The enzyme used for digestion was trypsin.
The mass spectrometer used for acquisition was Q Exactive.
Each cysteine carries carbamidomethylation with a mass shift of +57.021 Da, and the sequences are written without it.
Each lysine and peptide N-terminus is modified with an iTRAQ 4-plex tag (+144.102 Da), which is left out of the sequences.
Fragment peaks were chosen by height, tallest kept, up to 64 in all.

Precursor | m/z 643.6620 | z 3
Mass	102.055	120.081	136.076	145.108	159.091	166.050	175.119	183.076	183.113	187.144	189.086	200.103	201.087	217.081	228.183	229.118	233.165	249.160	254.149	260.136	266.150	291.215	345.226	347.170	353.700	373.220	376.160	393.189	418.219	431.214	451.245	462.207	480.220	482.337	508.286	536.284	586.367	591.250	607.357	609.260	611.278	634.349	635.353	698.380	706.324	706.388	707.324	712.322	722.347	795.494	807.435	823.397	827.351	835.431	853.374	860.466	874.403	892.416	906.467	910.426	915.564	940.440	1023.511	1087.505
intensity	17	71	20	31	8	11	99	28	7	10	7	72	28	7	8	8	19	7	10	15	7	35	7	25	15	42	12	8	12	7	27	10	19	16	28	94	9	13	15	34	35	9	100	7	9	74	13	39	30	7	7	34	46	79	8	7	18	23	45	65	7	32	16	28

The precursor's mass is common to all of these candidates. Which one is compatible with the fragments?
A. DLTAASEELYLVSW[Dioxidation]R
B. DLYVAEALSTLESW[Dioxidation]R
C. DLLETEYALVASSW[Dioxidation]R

B, peptide DLYVAEALSTLESW[Dioxidation]R. For the b and y ions, the match counts are 6 for A, 15 for B and 7 for C.

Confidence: 90%
Identified fragments: E immonium (102.055), Y immonium (136.076), tag ion (145.108), W immonium (159.091), y1 (175.119), AE-H2O internal (183.076), ST internal (189.086), AE internal (201.087), ES internal (217.081), b1 (260.136), a2 (345.226), b2 (373.220), y2-NH3 (376.160), y2 (393.189), STLE internal (431.214), y3-H2O (462.207), y3 (480.220), a3 (508.286), b3 (536.284), y4-H2O (591.250), a4 (607.357), y4 (609.260), b4 (635.353), b5 (706.388), y5 (722.347), a6 (807.435), y6 (823.397), b6 (835.431), y7-H2O (892.416), b7 (906.467), y7 (910.426), y8 (1023.511)